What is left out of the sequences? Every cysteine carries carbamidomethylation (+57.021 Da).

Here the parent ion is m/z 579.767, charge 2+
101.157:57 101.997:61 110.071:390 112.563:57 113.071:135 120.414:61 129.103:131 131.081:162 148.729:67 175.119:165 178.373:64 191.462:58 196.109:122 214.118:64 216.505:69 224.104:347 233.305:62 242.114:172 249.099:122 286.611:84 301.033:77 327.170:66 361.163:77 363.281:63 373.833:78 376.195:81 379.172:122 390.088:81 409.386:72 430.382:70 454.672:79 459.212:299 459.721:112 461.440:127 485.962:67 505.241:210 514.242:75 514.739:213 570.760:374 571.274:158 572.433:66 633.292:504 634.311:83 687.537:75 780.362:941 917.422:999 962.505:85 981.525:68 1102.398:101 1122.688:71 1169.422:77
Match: (ac)-AQHFQENSR
Confidence in the match: 0.99
Chemical formula: C48H71N17O17; Theoretical neutral mass: 1157.5214 Da; Intensity explained: 63%; Protein's organism: Homo sapiens; Order not fixed by the main ion series: A1-Q2, N7-S8
Annotation: y7 917.422, y6 780.362, y5 633.292, immonium H 110.071, precursor-H2O(2+) 570.760, b2-H2O 224.104, y7(2+) 459.212, y8-NH3(2+) 514.739, y4 505.241, b2 242.114, y1 175.119, b3 379.172, y3 376.195, b3-H2O 361.163, y8-H2O(2+) 514.242, a2 214.118

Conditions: Organism: Homo sapiens. The peptides come from proteins digested with trypsin. For these spectra the fragmentation method was HCD.